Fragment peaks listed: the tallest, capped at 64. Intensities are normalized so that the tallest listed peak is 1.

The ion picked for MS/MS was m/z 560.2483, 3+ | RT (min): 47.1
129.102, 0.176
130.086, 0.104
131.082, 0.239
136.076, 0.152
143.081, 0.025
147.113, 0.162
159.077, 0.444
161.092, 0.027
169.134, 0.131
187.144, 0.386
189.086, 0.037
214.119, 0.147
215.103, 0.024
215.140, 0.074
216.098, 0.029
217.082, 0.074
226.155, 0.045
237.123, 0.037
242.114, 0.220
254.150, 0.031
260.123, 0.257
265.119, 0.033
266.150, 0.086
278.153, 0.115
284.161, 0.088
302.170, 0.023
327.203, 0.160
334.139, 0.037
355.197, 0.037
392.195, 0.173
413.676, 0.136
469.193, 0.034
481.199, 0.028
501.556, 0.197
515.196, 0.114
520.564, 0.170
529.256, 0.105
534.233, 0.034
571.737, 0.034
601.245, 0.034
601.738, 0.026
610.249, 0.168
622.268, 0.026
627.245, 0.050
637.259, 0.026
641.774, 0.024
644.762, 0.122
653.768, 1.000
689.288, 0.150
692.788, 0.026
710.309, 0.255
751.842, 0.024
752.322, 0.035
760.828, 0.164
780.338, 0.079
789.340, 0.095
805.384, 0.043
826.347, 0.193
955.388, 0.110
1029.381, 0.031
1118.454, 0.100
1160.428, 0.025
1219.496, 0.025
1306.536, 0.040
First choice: TGTISTYEHC[Carbamidomethyl]HNMK (confidence 0.99)
Bonds covered: 13 of 13
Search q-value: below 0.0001
Order not fixed by the main ion series: none
Ions assigned: [(129.10, "y1-H2O"), (130.09, "y1-NH3"), (131.08, "a2"), (136.08, "imm. Y"), (147.11, "y1"), (159.08, "b2"), (161.09, "internal ST-CO"), (187.14, "internal TI-CO"), (189.09, "internal ST"), (215.14, "internal TI"), (237.12, "internal TY-CO"), (242.11, "b3-H2O"), (260.12, "b3"), (265.12, "internal TY"), (278.15, "y2"), (284.16, "internal TIS-H2O"), (302.17, "internal TIS"), (355.20, "b4-H2O"), (392.20, "y3"), (413.68, "y6++"), (469.19, "y7-H2O++"), (529.26, "y4"), (601.25, "y9-H2O++"), (601.74, "y9-NH3++"), (610.25, "y9++"), (644.76, "y10-H2O++"), (653.77, "y10++"), (689.29, "y5"), (692.79, "b12-NH3++"), (710.31, "y11++"), (751.84, "y12-H2O++"), (752.32, "y12-NH3++"), (760.83, "y12++"), (780.34, "y13-H2O++"), (789.34, "y13++"), (826.35, "y6"), (955.39, "y7"), (1118.45, "y8"), (1219.50, "y9"), (1306.54, "y10")]

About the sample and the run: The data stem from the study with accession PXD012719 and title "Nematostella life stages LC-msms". Derived from Nematostella vectensis. Digest: trypsin. Setup: Q Exactive, HCD.